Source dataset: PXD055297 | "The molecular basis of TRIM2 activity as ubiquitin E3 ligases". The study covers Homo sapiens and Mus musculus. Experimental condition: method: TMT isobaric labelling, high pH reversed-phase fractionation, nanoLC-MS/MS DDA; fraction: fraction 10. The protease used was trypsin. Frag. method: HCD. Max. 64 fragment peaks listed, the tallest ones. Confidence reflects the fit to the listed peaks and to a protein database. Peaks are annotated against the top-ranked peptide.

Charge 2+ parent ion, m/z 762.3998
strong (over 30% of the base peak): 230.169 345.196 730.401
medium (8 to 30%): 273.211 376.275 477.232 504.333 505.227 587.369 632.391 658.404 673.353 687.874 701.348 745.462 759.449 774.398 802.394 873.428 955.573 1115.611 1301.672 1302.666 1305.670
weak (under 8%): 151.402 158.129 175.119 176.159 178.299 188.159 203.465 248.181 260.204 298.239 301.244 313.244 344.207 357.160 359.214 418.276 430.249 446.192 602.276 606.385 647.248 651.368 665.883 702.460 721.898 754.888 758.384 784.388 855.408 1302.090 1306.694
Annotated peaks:
mz,ion
230.169,whole tag
345.196,b1
357.160,internal-C(+57.02)PV
376.275,y1
477.232,a2
504.333,y2
505.227,b2
587.369,y3-CH4SO
602.276,b3
651.368,y3
658.404,y4-CH4SO
673.353,a4
701.348,b4
730.401,precursor-CH4SO 2+
759.449,y5-CH4SO
774.398,a5
784.388,b5-H2O
802.394,b5
873.428,b6
955.573,y7-CH4SO
1115.611,y8-CH4SO
Peptide call: (+229.16)-DC(+57.02)PVTAM(+15.99)QK(+229.16)
Conf.: very high, 99%
Could also be: none found
PTMs: a TMT 6/10/11-plex tag on the N-terminus, carbamidomethylation on C2, oxidation on M7 and a TMT 6/10/11-plex tag on K9 | Molecular formula: C58[13C]8H112N14[15N]2O20S2 | Matched intensity: 68% | Backbone bonds with an ion: 8 of 8 | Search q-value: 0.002 | Measured neutral mass: 1522.785 Da